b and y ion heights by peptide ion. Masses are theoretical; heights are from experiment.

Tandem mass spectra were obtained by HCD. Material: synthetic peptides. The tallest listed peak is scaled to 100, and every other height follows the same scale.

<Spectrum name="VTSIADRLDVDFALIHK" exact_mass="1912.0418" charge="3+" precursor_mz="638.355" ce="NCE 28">
<x>147.113 201.123 284.172 364.726 372.206 397.256 422.240 428.748 471.774 472.277 510.340 581.377 585.830 728.445 743.405 843.472 856.489 942.541 971.516 1057.568 1185.611</x>
<I>12 11 33 12 6 15 5 14 13 6 7 22 6 27 100 76 16 25 72 33 16</I>
<ion>"y1" "b2" "y2" "y6²⁺" "b7²⁺" "y3" "y7²⁺" "b8²⁺" "y8²⁺" "b5" "y4" "y5" "y10²⁺" "y6" "b7" "y7" "b8" "y8" "b9" "y9" "b11"</ion>
</Spectrum>

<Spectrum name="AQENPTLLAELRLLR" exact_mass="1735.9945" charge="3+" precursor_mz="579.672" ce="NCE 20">
<x>200.103 329.146 443.188 492.322 647.914 704.935 769.457</x>
<I>32 8 6 2 36 27 100</I>
<ion>"b2" "b3" "b4" "y8²⁺" "y11²⁺" "y12²⁺" "y13²⁺"</ion>
</Spectrum>

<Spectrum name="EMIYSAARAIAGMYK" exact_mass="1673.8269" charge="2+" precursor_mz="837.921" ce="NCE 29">
<x>147.113 261.090 310.176 374.174 498.238 569.275 651.337 707.879 980.535 993.482 1051.572 1106.566 1138.604 1177.603 1234.625 1301.667 1365.665 1414.751 1528.729</x>
<I>49 91 100 35 49 42 49 61 17 11 17 32 57 42 38 71 85 18 17</I>
<ion>"y1" "b2" "y2" "b3" "y4" "y5" "y12²⁺" "y13²⁺" "y9" "b9" "y10" "b10" "y11" "b11" "b12" "y12" "b13" "y13" "b14"</ion>
</Spectrum>

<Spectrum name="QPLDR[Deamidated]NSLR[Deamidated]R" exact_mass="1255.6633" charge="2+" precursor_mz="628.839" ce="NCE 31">
<x>175.119 332.204 339.203 445.288 454.230 532.320 564.810 611.315 646.363 803.448 918.475 1031.559</x>
<I>59 20 4 11 2 39 9 100 82 14 15 15</I>
<ion>"y1" "y2" "b3" "y3" "b4" "y4" "y9²⁺" "b5" "y5" "y6" "y7" "y8"</ion>
</Spectrum>